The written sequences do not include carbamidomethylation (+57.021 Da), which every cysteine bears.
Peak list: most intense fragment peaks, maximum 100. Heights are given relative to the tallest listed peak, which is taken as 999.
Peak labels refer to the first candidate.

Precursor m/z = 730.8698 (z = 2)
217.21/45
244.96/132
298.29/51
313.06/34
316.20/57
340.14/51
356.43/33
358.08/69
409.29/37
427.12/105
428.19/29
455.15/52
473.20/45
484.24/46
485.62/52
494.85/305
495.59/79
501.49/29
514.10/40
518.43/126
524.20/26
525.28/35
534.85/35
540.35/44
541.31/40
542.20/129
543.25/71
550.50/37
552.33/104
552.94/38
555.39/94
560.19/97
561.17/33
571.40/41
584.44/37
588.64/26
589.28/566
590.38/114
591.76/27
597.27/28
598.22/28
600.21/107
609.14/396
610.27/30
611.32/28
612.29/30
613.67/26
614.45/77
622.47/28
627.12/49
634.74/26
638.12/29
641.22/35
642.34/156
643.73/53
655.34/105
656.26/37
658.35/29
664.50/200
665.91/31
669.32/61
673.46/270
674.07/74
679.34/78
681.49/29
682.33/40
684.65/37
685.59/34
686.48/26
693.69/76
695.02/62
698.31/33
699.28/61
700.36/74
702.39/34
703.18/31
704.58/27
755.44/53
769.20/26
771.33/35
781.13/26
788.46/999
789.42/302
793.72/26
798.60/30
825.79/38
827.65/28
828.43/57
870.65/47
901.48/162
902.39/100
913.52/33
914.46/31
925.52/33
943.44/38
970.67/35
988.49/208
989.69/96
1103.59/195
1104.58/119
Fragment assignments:
518.43 → y6
589.28 → y7
788.46 → y9
901.48 → y10
988.49 → y11
494.85 → y11^2
1103.59 → y12
552.33 → y12^2
609.14 → y13^2
244.96 → b2
358.08 → b3
473.20 → b4
560.19 → b5
943.44 → b9
700.36 → y8-NH3
664.50 → y14-H2O^2
340.14 → b3-H2O
455.15 → b4-H2O
542.20 → b5-H2O
655.34 → b6-H2O
925.52 → b9-H2O
673.46 → y14^2 or b6
561.17 → b5 M+1
590.38 → y7 M+1
656.26 → b6-H2O M+1
789.42 → y9 M+1
902.39 → y10 M+1
1104.58 → y12 M+1
ID: DELDSIAKARGASAG
Confidence: 99%
Alternative assignments: n/a
Molecular formula: C59H101N19O24
Monoisotopic mass: 1459.7267 Da
Mass error: -1.1 ppm
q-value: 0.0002
Source protein: Cell division cycle protein 48 (cdc48, Q9P3A7)
Organism: Schizosaccharomyces pombe
Neutral mass: 1459.725 Da
Residues whose order the peaks leave open: D1-E2, A7-K8, R10-G15

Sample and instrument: The sample material stems from Schizosaccharomyces pombe OY26. The digest was prepared with Asp-N. Fragmentation was carried out by CID, with LTQ Orbitrap Elite as the instrument. The fragment scans are low resolution (about ±0.5 m/z).